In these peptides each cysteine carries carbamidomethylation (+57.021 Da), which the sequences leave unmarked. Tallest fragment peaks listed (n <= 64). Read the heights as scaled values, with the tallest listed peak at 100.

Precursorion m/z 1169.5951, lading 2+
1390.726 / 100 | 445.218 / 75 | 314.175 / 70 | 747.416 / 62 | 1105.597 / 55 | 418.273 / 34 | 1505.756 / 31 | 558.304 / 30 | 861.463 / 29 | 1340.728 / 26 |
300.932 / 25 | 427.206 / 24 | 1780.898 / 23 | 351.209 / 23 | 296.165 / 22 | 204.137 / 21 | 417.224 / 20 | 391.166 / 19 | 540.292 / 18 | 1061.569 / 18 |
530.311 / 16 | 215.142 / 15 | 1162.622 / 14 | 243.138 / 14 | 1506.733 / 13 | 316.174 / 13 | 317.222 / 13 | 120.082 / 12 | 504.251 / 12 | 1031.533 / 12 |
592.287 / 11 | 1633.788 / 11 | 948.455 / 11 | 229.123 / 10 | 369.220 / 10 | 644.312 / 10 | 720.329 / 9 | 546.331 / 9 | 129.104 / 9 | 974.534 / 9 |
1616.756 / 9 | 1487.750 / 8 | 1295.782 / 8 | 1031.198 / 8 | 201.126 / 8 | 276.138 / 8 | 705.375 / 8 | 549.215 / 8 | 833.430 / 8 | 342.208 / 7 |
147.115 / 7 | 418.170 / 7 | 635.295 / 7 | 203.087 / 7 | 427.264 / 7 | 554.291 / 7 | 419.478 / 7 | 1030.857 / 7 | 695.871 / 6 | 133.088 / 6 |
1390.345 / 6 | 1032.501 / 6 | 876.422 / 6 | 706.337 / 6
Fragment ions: {"y1": 147.115, "y2": 204.137, "y3": 317.222, "y4": 418.273, "y7": 747.416, "y8": 861.463, "y10": 1061.569, "y11": 1162.622, "y13": 1390.726, "y13^2": 695.871, "y14": 1505.756, "y16": 1780.898, "b2": 243.138, "b3": 314.175, "b4": 445.218, "b5": 558.304, "b6": 705.375, "b7": 833.430, "b8": 948.455, "y1-18": 129.104, "y14-18": 1487.750, "b3-18": 296.165, "b4-18": 427.206, "b5-18": 540.292, "a2": 215.142, "a4": 417.224, "a5": 530.311, "int. SL": 201.126, "int. AM": 203.087, "int. FQ": 276.138, "int. IAM": 316.174, "int. FQD": 391.166, "int. IFQD": 504.251, "int. PMTSLN": 644.312, "F immonium": 120.082}
Call: EIAMIFQDPMTSLNPTMTIGK (99%)
Mods: none | Formula: C102H168N24O32S3 | Calculated mass: 2337.1419 Da | Mass error: +14.4 ppm | Explained intensity: 70% | Organism: Carnobacterium maltaromaticum | Stretches of unproven order: E1-I2, P9-M10, S12-L13, P15-M17

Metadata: The sample: material: bacterial cells; medium: meat simulation medium; time: exponential growth phase. Peptides were produced with trypsin as the protease. Measured on Q Exactive HF-X (HCD).